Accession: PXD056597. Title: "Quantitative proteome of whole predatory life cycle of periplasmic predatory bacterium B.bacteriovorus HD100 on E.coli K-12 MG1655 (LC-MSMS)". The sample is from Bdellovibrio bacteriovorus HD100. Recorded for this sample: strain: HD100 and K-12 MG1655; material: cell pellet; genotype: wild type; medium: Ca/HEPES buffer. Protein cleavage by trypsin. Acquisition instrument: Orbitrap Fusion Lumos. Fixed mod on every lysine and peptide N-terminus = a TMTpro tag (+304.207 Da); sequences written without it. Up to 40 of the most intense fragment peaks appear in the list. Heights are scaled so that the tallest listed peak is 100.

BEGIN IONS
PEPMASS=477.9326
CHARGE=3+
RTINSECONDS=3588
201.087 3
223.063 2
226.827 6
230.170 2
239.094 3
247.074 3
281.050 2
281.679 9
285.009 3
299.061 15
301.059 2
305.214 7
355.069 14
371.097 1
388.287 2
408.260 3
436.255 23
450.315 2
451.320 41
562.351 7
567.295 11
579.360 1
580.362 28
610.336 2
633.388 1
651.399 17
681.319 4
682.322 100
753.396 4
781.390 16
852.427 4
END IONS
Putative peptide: MMDVAEK
Certainty: 0.99
Modifications: only the fixed ones
Elemental formula: C49[13C]14H108N10[15N]4O18S2
Calculated monoisotopic mass: 1430.7759 Da
Precursor error: +0.1 ppm
Protein match: Ribonuclease PH (rph, Q6MJR9)
Protein's organism: Bdellovibrio bacteriovorus
Residues the ladder does not order: none
Explained peaks: internal AE = 201.087, internal MD = 247.074, y2-H2O²⁺ = 281.679, intact tag = 305.214, a1 = 408.260, b1 = 436.255, y1 = 451.320, y2-H2O = 562.351, b2 = 567.295, y2 = 580.362, y3-H2O = 633.388, y3 = 651.399, b3 = 682.322, a4 = 753.396, b4 = 781.390, b5 = 852.427